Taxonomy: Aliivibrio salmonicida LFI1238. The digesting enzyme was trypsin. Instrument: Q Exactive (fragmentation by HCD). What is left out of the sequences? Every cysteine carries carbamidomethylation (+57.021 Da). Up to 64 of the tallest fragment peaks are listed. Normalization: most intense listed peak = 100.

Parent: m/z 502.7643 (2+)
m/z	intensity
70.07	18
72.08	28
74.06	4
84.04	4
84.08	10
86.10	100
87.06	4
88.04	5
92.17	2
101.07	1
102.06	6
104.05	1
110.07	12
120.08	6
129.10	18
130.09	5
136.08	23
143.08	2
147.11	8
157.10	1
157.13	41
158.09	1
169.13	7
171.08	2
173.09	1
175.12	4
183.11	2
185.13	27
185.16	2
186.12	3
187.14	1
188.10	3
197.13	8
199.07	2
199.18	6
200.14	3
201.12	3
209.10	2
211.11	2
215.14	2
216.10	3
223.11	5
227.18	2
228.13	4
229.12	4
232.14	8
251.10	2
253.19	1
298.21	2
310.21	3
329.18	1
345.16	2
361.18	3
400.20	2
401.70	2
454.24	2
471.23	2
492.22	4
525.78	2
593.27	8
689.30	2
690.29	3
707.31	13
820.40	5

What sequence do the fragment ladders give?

From precursor m/z 502.7643 and charge 2+, the neutral mass comes to 1003.514 Da.

Here is the y series, read from the C-terminus and starting from water plus a proton (19.018):
y1 175.12: +156.10 = R
y2 232.14: +57.02 = G
y3 361.18: +129.04 = E
y4 492.22: +131.04 = M
y5 593.27: +101.05 = T
y6 707.31: +114.04 = N
y7 820.40: +113.09 = L/I
Step from the final y ion to the whole peptide (MH+): 184.12 = tentatively A + L/I, order unknown

Here is the b series, read from the N-terminus and starting from a proton (1.007):
b2 185.13: +184.12 = tentatively A + L/I, order unknown
b3 298.21: +113.08 = L/I

Reading, N- to C-terminus: [gap 184.12]LNTMEGR (unresolved stretches are given as masses). L stands for leucine or isoleucine, which have the same mass.

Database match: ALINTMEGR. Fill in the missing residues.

184.12 = AL (calculated 184.121)
The peptide's calculated mass is 1003.512 Da.

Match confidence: near certain, 99%
Fragment annotation:
74.06 immonium T
84.04 immonium E-18
86.10 immonium L/I
87.06 immonium N
102.06 immonium E
104.05 immonium M
157.13 a2
158.09 y1-17
175.12 y1
185.13 b2
188.10 internal NT-28
199.18 internal LI-28
200.14 internal IN-28
216.10 internal NT
227.18 internal LI
228.13 internal IN
232.14 y2
298.21 b3
329.18 internal INT
345.16 y6-18(2+)
361.18 y3
401.70 y7-18(2+)
492.22 y4
593.27 y5
689.30 y6-18
690.29 y6-17
707.31 y6
820.40 y7